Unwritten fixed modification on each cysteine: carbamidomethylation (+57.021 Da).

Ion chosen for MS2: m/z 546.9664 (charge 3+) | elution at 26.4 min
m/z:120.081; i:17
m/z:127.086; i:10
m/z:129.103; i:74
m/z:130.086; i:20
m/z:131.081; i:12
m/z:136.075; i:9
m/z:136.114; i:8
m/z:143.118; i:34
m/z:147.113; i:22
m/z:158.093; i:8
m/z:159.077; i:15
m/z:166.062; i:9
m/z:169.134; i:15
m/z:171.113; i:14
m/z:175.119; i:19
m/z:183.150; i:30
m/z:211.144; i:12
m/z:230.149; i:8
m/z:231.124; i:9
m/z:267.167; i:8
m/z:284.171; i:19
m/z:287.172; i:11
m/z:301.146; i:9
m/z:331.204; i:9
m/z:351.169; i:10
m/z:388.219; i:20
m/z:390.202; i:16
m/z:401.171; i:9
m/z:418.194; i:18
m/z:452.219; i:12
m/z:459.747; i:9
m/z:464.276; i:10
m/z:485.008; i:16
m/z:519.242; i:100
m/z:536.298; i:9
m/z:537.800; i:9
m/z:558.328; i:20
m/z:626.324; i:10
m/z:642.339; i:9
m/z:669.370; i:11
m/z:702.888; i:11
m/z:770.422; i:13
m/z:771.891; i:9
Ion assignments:
147.11,y1 +K
351.17,y3 +GM[+15.9949]
452.22,y4 +T
770.42,y14(2+)
171.11,b2 +VA
464.28,b4 +HR
537.80,b10(2+)
129.10,y1-18
130.09,y1-17
230.15,y2-64
287.17,y3-64
388.22,y4-64
558.33,y6-64
143.12,a2
Candidate peptides:
- VAHRPVTQQGLTGM[+15.9949]K (0.99)
PTMs: oxidation on M14
Chemical formula: C69H119N23O21S
Intensity explained: 38%
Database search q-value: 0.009
Measured neutral mass: 1637.877 Da
Order not shown by the fragments: H3-R4, P5-G10, G13-M14

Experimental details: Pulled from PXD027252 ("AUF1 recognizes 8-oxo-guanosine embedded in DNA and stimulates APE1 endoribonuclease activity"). The sample under study is from Homo sapiens. Proteins were digested with trypsin. How were the spectra acquired? On Q Exactive, using HCD.